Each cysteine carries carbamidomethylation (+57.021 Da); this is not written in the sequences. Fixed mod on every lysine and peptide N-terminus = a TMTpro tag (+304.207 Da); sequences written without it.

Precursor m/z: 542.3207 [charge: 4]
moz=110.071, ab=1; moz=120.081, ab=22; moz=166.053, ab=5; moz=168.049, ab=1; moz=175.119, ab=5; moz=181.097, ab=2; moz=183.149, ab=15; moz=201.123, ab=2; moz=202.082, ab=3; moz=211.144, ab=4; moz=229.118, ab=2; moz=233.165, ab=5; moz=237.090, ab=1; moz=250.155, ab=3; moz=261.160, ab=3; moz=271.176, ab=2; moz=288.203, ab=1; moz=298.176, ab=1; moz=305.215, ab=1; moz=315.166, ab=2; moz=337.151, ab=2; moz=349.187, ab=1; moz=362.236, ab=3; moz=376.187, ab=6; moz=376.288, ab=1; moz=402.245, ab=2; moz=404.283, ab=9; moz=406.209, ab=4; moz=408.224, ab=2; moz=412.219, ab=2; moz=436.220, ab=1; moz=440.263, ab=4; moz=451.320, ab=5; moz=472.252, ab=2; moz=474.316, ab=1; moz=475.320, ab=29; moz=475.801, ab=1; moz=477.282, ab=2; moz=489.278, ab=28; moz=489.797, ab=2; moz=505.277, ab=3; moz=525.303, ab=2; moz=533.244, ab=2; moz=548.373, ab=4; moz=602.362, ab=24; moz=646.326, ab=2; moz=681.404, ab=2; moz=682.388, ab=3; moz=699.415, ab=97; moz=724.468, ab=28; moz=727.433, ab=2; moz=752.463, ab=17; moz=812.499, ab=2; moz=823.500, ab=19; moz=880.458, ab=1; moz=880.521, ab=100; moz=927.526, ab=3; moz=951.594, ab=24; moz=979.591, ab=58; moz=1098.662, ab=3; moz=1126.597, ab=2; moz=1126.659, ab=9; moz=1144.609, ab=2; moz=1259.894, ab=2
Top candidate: VAPT[Dehydrated]PAGVFIDIPISNIR
Match probability: 0.85
Competing matches: another sequence or form (0.15)
Precursor error: +0.2 ppm; Matched intensity: 91%; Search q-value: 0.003; Taxon: Rattus norvegicus; Order not fixed by the main ion series: P3-P5
Annotated peaks: Imm-F = 120.081; y1 = 175.119; internal PT[Dehydrated] = 181.097; internal IP-28 = 183.149; internal IS = 201.123; internal SN = 202.082; internal IP = 211.144; internal ID = 229.118; internal FI-28 = 233.165; internal FI = 261.160; y2-17 = 271.176; y2 = 288.203; internal PIS = 298.176; cleaved tag = 305.215; internal ISN = 315.166; internal APT[Dehydrated]P = 349.187; internal FID = 376.187; a1 = 376.288; y3 = 402.245; b1 = 404.283; internal PT[Dehydrated]PAG = 406.209; internal PISN = 412.219; y4-17 = 472.252; b2 = 475.320; y4 = 489.278; internal PT[Dehydrated]PAGV = 505.277; internal PISNI = 525.303; y5 = 602.362; y6-18 = 681.404; y6-17 = 682.388; y6 = 699.415; a5 = 724.468; b5 = 752.463; y7 = 812.499; b6 = 823.500; b7 = 880.521; y8 = 927.526; a8 = 951.594; b8 = 979.591; a9 = 1098.662; b9 = 1126.659

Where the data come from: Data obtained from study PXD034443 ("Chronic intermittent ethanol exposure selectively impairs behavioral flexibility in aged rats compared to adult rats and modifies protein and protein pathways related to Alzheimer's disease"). Organism: Rattus norvegicus. Conditions of this sample: material: hippocampus; time: young adult (8 weeks old at start); tmt mix: ethanol gavage and water gavage rats; fraction: 13. Proteins were subjected to digestion with trypsin. Recorded on Q Exactive HF.